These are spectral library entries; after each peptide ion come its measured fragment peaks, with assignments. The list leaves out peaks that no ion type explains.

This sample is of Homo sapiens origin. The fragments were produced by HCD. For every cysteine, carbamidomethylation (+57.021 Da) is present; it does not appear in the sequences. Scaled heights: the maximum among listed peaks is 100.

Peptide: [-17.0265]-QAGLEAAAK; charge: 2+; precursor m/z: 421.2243
101.0707 ... 9 <immonium Q>
102.0549 ... 13 <immonium E>
129.1022 ... 89 <y1-H2O>
130.0862 ... 43 <y1-NH3>
147.1125 ... 79 <y1>
155.0811 ... 48 <a2>
183.0763 ... 50 <b2>
200.1393 ... 26 <y2-H2O>
201.1231 ... 18 <y2-NH3>
218.1494 ... 68 <y2>
240.0969 ... 6 <b3>
254.1124 ... 11 <internal EAA-H2O>
272.1239 ... 18 <internal EAA>
289.1867 ... 40 <y3>
300.1545 ... 5 <internal GLE>
325.1867 ... 40 <a4>
343.1596 ... 6 <internal EAAA>
353.1802 ... 13 <b4>
360.2236 ... 61 <y4>
471.2546 ... 41 <y5-H2O>
482.2233 ... 10 <b5>
489.2660 ... 100 <y5>
659.3704 ... 21 <y7>
Chance of being right: 99%

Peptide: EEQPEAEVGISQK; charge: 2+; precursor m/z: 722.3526
147.1132 ... 4 <y1>
209.0921 ... 1 <internal PE-H2O>
227.1029 ... 7 <internal PE>
231.0984 ... 3 <a2>
240.0983 ... 1 <internal EQ-H2O>
241.0822 ... 16 <b2-H2O>
258.1091 ... 6 <internal EQ>
259.0925 ... 7 <b2>
275.1713 ... 2 <y2>
298.1409 ... 5 <internal PEA>
359.1562 ... 2 <a3>
362.2040 ... 21 <y3>
369.1409 ... 33 <b3-H2O>
387.1514 ... 23 <b3>
427.1839 ... 5 <internal PEAE>
466.1924 ... 1 <b4-H2O>
475.2894 ... 2 <y4>
520.2769 ... 3 <y10-H2O++>
526.2531 ... 2 <internal PEAEV>
529.2808 ... 42 <y10++>
532.3102 ... 21 <y5>
583.2759 ... 1 <internal PEAEVG>
584.3050 ... 20 <y11-H2O++>
593.3109 ... 10 <y11++>
595.2371 ... 4 <b5-H2O>
631.3787 ... 13 <y6>
666.2752 ... 3 <b6-H2O>
684.2816 ... 2 <b6>
713.3471 ... 2 <p-H2O++>
713.8520 ... 2 <p-H2O++ isotope>
760.4219 ... 11 <y7>
795.3137 ... 3 <b7-H2O>
831.4583 ... 14 <y8>
894.3908 ... 2 <b8-H2O>
912.4026 ... 2 <b8>
951.4046 ... 1 <b9-H2O>
960.4993 ... 4 <y9>
969.4198 ... 1 <b9>
1039.5459 ... 2 <y10-H2O>
1040.5359 ... 1 <y10-NH3>
1057.5541 ... 100 <y10>
1082.4971 ... 2 <b10>
1168.5897 ... 2 <y11-NH3>
1185.6090 ... 4 <y11>
Chance of being right: 99%

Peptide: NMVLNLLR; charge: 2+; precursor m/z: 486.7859
158.0923 ... 3 <y1-NH3>
175.1190 ... 23 <y1>
185.1649 ... 4 <internal VL-CO>
199.1806 ... 2 <internal LL-CO>
200.1398 ... 1 <internal LN-CO>
213.1601 ... 2 <internal VL>
218.0958 ... 40 <a2>
227.1753 ... 3 <internal LL>
228.1343 ... 12 <internal LN>
229.0643 ... 10 <b2-NH3>
246.0907 ... 25 <b2>
271.1758 ... 5 <y2-NH3>
288.2031 ... 7 <y2>
327.1489 ... 3 <b3-H2O>
327.2031 ... 8 <internal VLN>
328.1317 ... 7 <b3-NH3>
341.2187 ... 10 <internal LNL>
345.1589 ... 18 <b3>
384.2604 ... 3 <y3-NH3>
401.2868 ... 7 <y3>
440.2855 ... 3 <internal VLNL>
498.3018 ... 6 <y4-NH3>
515.3301 ... 30 <y4>
611.3876 ... 4 <y5-NH3>
628.4142 ... 100 <y5>
710.4560 ... 4 <y6-NH3>
727.4822 ... 99 <y6>
858.5222 ... 1 <y7>
Chance of being right: 99%

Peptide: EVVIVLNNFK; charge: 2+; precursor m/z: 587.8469
120.0810 ... 61 <immonium F>
129.1027 ... 16 <y1-H2O>
185.1649 ... 43 <internal VI-CO>
201.1234 ... 97 <a2>
211.1082 ... 18 <b2-H2O>
213.1599 ... 26 <internal VI>
229.0950 ... 8 <internal NN>
229.1181 ... 74 <b2>
294.1807 ... 10 <y2>
310.1755 ... 23 <b3-H2O>
328.1865 ... 30 <b3>
376.1626 ... 4 <internal NNF>
391.1974 ... 4 <y3-NH3>
408.2231 ... 18 <y3>
423.2614 ... 12 <b4-H2O>
441.2693 ... 4 <b4>
505.2401 ... 12 <y4-NH3>
522.2657 ... 30 <y4>
635.3512 ... 69 <y5>
717.3967 ... 8 <y6-NH3>
734.4197 ... 100 <y6>
847.5018 ... 64 <y7>
946.5719 ... 35 <y8>
Chance of being right: 99%

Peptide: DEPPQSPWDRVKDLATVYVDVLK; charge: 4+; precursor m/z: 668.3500
198.1250 ... 6 <internal PQ-CO>
201.1236 ... 15 <internal TV>
217.0825 ... 80 <a2>
226.1194 ... 26 <internal PQ>
245.0770 ... 37 <b2>
260.1981 ... 23 <y2>
313.1522 ... 9 <internal PQS>
323.1699 ... 5 <internal PPQ>
359.2666 ... 15 <y3>
378.1656 ... 27 <internal YVD>
474.2959 ... 14 <y4>
477.2322 ... 10 <internal VYVD>
573.3596 ... 36 <y5>
736.4279 ... 100 <y6>
777.0917 ... 12 <y20+++>
809.4509 ... 43 <y21+++>
835.4887 ... 29 <y7>
936.5415 ... 15 <y8>
1052.5876 ... 10 <y18++>
1120.6637 ... 13 <y10>
Chance of being right: 99%